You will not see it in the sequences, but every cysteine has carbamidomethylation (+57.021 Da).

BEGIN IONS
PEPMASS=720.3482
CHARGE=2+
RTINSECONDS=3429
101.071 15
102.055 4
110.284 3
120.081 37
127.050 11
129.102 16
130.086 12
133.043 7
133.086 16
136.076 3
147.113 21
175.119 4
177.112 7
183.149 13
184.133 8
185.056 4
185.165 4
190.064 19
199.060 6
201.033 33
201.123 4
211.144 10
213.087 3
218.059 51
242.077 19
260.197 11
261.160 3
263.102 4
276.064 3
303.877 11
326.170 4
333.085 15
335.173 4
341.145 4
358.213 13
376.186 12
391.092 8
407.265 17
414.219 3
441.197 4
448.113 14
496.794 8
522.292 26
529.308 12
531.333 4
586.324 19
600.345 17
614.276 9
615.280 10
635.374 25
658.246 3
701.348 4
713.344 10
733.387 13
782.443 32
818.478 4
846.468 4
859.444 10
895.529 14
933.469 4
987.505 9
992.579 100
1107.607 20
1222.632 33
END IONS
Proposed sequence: GCDDPLFLDFLK
Confidence: very strong
Theoretical neutral mass: 1438.6803 Da; Intensity explained: 70%; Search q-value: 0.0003; Source protein: Dual specificity tyrosine-phosphorylation-regulated kinase 2 (DYRK2, Q92630); Organism: Homo sapiens; Neutral mass: 1438.682 Da
What each peak is:
| m/z | ion |
|---|---|
| 992.579 | y8 |
| 218.059 | b2 |
| 120.081 | imm F |
| 1222.632 | y10 |
| 782.443 | y6 |
| 522.292 | y4 |
| 635.374 | y5 |
| 147.113 | y1 |
| 1107.607 | y9 |
| 586.324 | int(PLFLD) |
| 190.064 | a2 |
| 407.265 | y3 |
| 129.102 | y1-H2O |
| 333.085 | b3 |
| 448.113 | b4 |
| 895.529 | y7 |
| 183.149 | int(PL-CO) |
| 358.213 | int(PLF) |
| 733.387 | int(PLFLDF) |
| 376.186 | int(FLD) |
| 130.086 | y1-NH3 |
| 260.197 | y2 |
| 211.144 | int(PL) |
| 496.794 | y8^2 |
| 391.092 | int(CDD) |
| 133.043 | imm C(cam) |
| 263.102 | int(DF) |
| 441.197 | int(DDPL) |
| 326.170 | int(DPL) |
| 276.064 | int(CD) |
| 261.160 | int(LF) |
| 213.087 | int(DP) |
| 658.246 | b6 |

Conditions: The origin of the sample is Homo sapiens. Experimental condition: material: right atrium biopsy; clinical group: mitral valve regurgitation; fraction: 1. The digesting enzyme was trypsin. The instrument was Q Exactive, and the fragmentation method was HCD.